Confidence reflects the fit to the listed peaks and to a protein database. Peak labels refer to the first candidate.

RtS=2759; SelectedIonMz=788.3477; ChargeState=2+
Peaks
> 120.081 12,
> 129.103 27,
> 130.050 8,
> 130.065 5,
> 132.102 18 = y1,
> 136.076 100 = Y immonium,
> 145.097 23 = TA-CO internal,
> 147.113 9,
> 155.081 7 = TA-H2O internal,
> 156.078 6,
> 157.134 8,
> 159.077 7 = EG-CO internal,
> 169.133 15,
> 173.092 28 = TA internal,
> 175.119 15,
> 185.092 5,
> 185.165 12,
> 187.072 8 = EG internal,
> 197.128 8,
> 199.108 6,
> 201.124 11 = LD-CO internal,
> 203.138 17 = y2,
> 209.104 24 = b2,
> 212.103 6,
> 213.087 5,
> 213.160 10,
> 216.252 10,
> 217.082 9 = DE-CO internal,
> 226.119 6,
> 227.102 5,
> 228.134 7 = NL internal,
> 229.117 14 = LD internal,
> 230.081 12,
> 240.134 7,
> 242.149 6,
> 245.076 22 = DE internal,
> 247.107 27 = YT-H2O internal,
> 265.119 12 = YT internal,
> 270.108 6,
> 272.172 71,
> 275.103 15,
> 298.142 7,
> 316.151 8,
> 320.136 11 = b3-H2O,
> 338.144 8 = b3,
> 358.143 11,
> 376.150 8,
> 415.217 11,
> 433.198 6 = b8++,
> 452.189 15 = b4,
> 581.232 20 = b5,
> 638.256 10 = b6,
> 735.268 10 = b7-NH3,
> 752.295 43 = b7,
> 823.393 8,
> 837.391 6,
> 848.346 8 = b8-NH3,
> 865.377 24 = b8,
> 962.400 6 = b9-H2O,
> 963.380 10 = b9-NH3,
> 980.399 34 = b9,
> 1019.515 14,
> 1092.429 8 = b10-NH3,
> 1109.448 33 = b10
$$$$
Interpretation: HAENEGNLDEYTAL
Probability correct: 99%
Close rivals: none found
PTMs: none
Molecular formula: C66H98N18O27
Calculated monoisotopic mass: 1574.6849 Da
Intensity explained: 61%
Backbone bonds with an ion: 11 of 13
Observed mass: 1574.681 Da
Peptide ends: one end was not made by the enzyme

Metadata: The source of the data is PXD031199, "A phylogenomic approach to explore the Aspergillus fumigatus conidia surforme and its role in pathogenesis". Experimental condition: material: conidial surface peptides (trypsin shaving); medium: potato dextrose agar. Digestion of the proteins employed trypsin. Data were collected on Q Exactive HF.